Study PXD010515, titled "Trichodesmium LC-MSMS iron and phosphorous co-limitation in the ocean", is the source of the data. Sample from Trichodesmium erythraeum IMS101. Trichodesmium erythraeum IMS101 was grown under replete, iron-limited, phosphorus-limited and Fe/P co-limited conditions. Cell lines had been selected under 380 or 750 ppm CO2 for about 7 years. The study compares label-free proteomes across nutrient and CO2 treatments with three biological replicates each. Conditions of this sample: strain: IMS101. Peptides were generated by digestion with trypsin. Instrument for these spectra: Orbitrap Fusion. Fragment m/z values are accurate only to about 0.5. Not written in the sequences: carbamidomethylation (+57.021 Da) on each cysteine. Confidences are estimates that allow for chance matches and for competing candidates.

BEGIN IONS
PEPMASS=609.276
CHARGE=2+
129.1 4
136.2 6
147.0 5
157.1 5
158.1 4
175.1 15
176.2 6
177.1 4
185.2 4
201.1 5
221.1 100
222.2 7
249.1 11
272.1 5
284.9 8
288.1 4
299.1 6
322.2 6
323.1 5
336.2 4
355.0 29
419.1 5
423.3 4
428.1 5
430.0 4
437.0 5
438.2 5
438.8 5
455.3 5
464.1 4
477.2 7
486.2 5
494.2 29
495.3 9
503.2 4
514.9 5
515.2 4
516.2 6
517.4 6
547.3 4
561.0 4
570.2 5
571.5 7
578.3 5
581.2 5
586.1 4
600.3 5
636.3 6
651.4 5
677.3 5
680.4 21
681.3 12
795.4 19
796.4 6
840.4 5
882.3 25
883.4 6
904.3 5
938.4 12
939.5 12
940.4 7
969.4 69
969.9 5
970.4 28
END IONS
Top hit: TFSSDAN[Deamidated]GYVR (confidence 95%)
Mods: deamidation on N7; Calculated monoisotopic mass: 1216.5360 Da; Backbone bonds with an ion: 6 of 10; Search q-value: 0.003; Protein's organism: Trichodesmium erythraeum; Observed mass: 1216.537 Da; Order taken from the database: T1-F2, A6-N7, G8-V10
Peak annotations:
175.1	y1
494.2	y4
680.4	y6
795.4	y7
882.3	y8
969.4	y9
249.1	b2
336.2	b3
423.3	b4
157.1	y1-H2O
477.2	y4-NH3
221.1	a2
581.2	a6
600.3	p-H2O²⁺
136.2	imm(Y)
495.3	y4+i
796.4	y7+i
883.4	y8+i